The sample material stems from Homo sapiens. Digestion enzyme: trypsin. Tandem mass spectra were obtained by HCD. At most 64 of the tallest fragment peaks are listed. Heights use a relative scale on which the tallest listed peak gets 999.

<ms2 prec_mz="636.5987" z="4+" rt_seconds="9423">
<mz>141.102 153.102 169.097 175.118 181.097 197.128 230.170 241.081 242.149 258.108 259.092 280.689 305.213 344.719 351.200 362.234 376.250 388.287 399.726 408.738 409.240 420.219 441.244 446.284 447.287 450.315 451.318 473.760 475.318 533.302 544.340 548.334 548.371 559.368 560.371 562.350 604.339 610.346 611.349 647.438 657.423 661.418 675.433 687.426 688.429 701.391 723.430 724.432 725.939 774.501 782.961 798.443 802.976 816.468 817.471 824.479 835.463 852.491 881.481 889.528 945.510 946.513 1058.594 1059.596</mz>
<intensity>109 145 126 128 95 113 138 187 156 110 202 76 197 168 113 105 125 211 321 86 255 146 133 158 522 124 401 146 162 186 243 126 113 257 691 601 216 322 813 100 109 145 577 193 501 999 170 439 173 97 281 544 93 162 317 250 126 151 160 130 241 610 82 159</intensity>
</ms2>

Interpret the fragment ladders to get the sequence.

With m/z 636.5987 and charge 4+, the precursor has a neutral mass of 2542.366 Da.

y ions: C-terminus first, starting mass water plus a proton (19.018):
y1 175.118: +156.100 = R
y 420.219: +245.101 = maybe M + N; order not shown
y 533.302: +113.083 = L/I
y 604.339: +71.037 = A
y 701.391: +97.052 = P
y 798.443: +97.052 = P
Remainder from the last y ion to MH+: 1744.93 = a gap that this step does not resolve

b ladder (N-terminus first), start = proton (1.007):
b1 362.234: +361.227 = G with the terminal +304.21
b2 475.318: +113.084 = L/I
b3 562.350: +87.032 = S
b4 675.433: +113.083 = L/I
b5 774.501: +99.068 = V
b6 889.528: +115.027 = D

The complement of y 798.443 lies 856.41 from b 889.528: a gap that this step does not resolve

Reading, N- to C-terminus: (+304.21)-GLSLVD<856.41>PPAL<245.101>R (unresolved stretches are given as masses). Leu and Ile weigh the same, so both are written L.

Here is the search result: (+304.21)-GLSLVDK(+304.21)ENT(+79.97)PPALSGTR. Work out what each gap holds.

K(+304.21)ENT(+79.97) weighs 856.402, for the gap of 856.41.
SGT weighs 245.101, for the gap of 245.101.
Its calculated mass is 2542.365 Da, and the precursor gives 2542.366.

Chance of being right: 0.99
What each peak is: y1+ (175.118) | cleaved tag (305.213) | y7++ (351.200) | b1+ (362.234) | y8++ (399.726) | y4+ (420.219) | y9-H3PO4++ (441.244) | b2+ (475.318) | y5+ (533.302) | b3-H2O+ (544.340) | b3+ (562.350) | y6+ (604.339) | a4+ (647.438) | b4-H2O+ (657.423) | b7++ (661.418) | b4+ (675.433) | y7+ (701.391) | b8++ (725.939) | b5+ (774.501) | b9++ (782.961) | y8+ (798.443) | b10-H3PO4++ (824.479) | y9-H3PO4+ (881.481) | b6+ (889.528)